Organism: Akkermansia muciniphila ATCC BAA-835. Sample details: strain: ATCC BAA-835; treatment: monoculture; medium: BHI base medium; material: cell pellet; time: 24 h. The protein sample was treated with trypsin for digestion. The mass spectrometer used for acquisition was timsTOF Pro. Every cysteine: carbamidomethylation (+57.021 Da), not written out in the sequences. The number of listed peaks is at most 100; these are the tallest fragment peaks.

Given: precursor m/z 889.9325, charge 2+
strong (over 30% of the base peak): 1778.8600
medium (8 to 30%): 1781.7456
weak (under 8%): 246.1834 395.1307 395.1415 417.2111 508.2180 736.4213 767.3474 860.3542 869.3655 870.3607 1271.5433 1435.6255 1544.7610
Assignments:
- y2, 246.18
- b3, 395.14
- b4, 508.22
- y6, 736.42
- b12²⁺, 767.35
- b10, 1271.54
- y12, 1544.76
- precursor, 1778.86
Candidate: AYCIYEKDVEYVVK (confidence 90%)
PTMs: only the fixed ones; Elemental formula: C82H123N17O25S; Matched intensity: 82%; From protein: Protein translocase subunit SecA (secA, B2UPV6); Residues: 489-502; Organism: Akkermansia muciniphila; Measured neutral mass: 1777.850 Da; Residues whose order the peaks leave open: A1-Y2, Y5-D8, V9-E10, Y11-V12, V13-K14